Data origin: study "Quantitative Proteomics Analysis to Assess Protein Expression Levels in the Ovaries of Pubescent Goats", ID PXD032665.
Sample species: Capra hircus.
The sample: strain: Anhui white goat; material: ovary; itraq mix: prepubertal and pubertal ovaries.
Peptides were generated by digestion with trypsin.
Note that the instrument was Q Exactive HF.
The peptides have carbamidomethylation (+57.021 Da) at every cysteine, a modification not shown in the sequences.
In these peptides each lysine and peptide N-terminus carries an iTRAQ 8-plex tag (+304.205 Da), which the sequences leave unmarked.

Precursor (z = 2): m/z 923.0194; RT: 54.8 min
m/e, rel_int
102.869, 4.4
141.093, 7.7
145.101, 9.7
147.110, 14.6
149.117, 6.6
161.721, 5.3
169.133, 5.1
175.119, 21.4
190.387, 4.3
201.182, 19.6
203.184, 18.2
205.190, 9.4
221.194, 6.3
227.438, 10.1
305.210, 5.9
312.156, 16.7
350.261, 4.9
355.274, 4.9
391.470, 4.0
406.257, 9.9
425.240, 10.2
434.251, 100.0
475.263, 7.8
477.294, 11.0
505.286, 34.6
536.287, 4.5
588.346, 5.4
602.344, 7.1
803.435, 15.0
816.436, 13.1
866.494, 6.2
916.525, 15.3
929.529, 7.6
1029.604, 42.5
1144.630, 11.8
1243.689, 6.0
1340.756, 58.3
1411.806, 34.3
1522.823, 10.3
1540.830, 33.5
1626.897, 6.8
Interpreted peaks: 175.119 is y1 +R, 475.263 is y5, 588.346 is y6 +I, 803.435 is y8 +SQ, 916.525 is y9 +L, 1029.604 is y10 +L, 1144.630 is y11 +D, 1243.689 is y12 +V, 1340.756 is y13 +P, 1411.806 is y14 +A, 434.251 is b1 +E, 505.286 is b2 +A, 602.344 is b3 +P, 816.436 is b5 +VD, 929.529 is b6 +L, 406.257 is a1, 477.294 is a2, 312.156 is int. PVD, 425.240 is int. PVDL, 305.210 is tag ion
Candidate: EAPVDLLSQIGGSVR 0.99
Modified residues: only the fixed ones
Theoretical neutral mass: 1844.0310 Da
Mass error: -3.7 ppm
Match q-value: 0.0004
Source protein: Transmembrane protein 109 (TMEM109, A0A452DLS3)
Protein positions: 48-62
Species: Capra hircus
Order taken from the database: S8-Q9, G11-V14